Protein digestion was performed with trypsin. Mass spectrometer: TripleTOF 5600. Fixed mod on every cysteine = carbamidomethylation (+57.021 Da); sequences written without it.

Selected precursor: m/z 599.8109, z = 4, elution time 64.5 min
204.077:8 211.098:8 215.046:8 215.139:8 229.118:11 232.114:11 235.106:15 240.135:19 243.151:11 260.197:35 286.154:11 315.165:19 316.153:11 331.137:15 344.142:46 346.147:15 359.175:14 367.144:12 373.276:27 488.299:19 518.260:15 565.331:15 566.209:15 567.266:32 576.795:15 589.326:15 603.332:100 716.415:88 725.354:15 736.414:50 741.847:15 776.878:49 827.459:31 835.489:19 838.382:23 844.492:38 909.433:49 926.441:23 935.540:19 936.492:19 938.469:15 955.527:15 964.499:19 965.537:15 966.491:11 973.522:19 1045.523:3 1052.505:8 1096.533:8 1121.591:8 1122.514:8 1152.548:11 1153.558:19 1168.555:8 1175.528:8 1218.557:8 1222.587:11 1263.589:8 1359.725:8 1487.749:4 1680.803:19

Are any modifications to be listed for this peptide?
None to report.

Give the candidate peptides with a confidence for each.
ACVVHGGDLKDLSAEQLDDILK
Reliability: high

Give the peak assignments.
260.20 -> y2 +LK | 373.28 -> y3 +I | 488.30 -> y4 +D | 603.33 -> y5 +D | 716.42 -> y6 +L | 844.49 -> y7 +Q | 973.52 -> y8 +E | 1359.73 -> y12 | 331.14 -> b3 +ACV | 567.27 -> b5 +VH | 909.43 -> b9 | 1152.55 -> b11 +KD | 776.88 -> b15 2+ | 518.26 -> b15 3+ | 1680.80 -> b16 +Q | 827.46 -> y7-NH3 | 955.53 -> y8-H2O | 204.08 -> a2 | 229.12 -> int DL | 316.15 -> int DLS | 359.18 -> int CVV

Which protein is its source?
Sodium/potassium-transporting ATPase subunit alpha-1 (GSONMT00000244001, A0A060XBB8), residues 654 to 675; it is shared, with other genes numbering 4.

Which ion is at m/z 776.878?
m/z 776.878 represents b15 2+, namely the first 15 residues (ACVVHGGDLKDLSAE), charge 2+.

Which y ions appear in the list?
y2, y3, y4, y5, y6, y7, y8 and y12.